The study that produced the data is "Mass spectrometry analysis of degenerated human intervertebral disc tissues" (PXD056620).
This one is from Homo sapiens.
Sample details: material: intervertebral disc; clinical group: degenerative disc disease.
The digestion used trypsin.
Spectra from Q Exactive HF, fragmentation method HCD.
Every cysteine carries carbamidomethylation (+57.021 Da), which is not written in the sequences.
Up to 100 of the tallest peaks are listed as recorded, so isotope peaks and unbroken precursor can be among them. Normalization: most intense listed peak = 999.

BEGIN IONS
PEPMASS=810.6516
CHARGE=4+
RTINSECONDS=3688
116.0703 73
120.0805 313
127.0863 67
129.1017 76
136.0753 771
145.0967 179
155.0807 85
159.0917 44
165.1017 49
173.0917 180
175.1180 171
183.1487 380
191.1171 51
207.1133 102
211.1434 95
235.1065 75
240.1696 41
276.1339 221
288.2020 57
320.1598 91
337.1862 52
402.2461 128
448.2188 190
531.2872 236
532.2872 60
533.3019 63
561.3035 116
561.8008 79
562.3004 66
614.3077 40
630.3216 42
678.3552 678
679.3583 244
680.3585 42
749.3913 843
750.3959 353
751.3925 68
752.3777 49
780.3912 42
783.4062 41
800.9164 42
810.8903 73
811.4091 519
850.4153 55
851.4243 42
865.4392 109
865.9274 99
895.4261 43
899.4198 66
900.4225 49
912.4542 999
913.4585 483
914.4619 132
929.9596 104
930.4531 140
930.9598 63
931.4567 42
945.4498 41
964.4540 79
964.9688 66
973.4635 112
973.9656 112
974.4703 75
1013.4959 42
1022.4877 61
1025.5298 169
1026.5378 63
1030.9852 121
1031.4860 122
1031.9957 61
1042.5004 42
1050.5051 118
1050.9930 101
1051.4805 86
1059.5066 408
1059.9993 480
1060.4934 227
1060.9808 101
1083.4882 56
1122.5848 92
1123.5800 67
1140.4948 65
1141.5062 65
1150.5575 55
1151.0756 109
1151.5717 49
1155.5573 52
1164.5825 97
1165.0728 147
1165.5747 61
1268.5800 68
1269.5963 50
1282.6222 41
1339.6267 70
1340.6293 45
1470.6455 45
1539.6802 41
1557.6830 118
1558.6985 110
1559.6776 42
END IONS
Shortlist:
- TAFQISMAKPRPNSAEESN[Deamidated]GPIYAFENLR | 95%
Elemental formula: C142H219N39O46S | Calculated monoisotopic mass: 3238.5717 Da | Precursor mass error: +1.7 ppm | Matched intensity: 77% | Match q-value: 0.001 | Protein: Cartilage intermediate layer protein 1 (CILP, O75339) | Position in protein: 872-900 | Taxon: Homo sapiens | Residues the ladder does not order: T1-A2, S6-A8, K9-N13, S14-A15
Labelled peaks: y1 175.1180, y2 288.2020, y3 402.2461, y4 531.2872, y5 678.3552, y6 749.3913, y7 912.4542, y8 1025.5298, y9 1122.5848, y16(2+) 899.4198, b2 173.0917, b3 320.1598, b4 448.2188, b5 561.3035, b8 850.4153, b15(2+) 800.9164, b16(2+) 865.4392, b17(2+) 929.9596, b18(2+) 973.4635, b19(2+) 1030.9852, b20(2+) 1059.5066, b22(2+) 1164.5825, b28(3+) 1022.4877, y7-17 895.4261, b2-18 155.0807, b6-18 630.3216, b18-18(2+) 964.4540, b18-17(2+) 964.9688, b20-18(2+) 1050.5051, b20-17(2+) 1050.9930, b22-18(2+) 1155.5573, a2 145.0967, internal-PI-28 183.1487, internal-YA-28 207.1133, internal-PI 211.1434, internal-YA 235.1065, internal-FQ 276.1339, immonium F 120.0805, immonium Y 136.0753, y4 13C 532.2872, y5 13C 679.3583, y5 13C2 680.3585, y6 13C 750.3959, y6 13C2 751.3925, b8 13C 851.4243, y7 13C 913.4585, y7 13C2 914.4619, b17(2+) 13C 930.4531, b17(2+) 13C2 930.9598, b17(2+) 13C3 931.4567, b18(2+) 13C 973.9656, b18(2+) 13C2 974.4703, y8 13C 1026.5378, b19(2+) 13C 1031.4860, b19(2+) 13C2 1031.9957, b20(2+) 13C 1059.9993, b20(2+) 13C2 1060.4934, y9 13C 1123.5800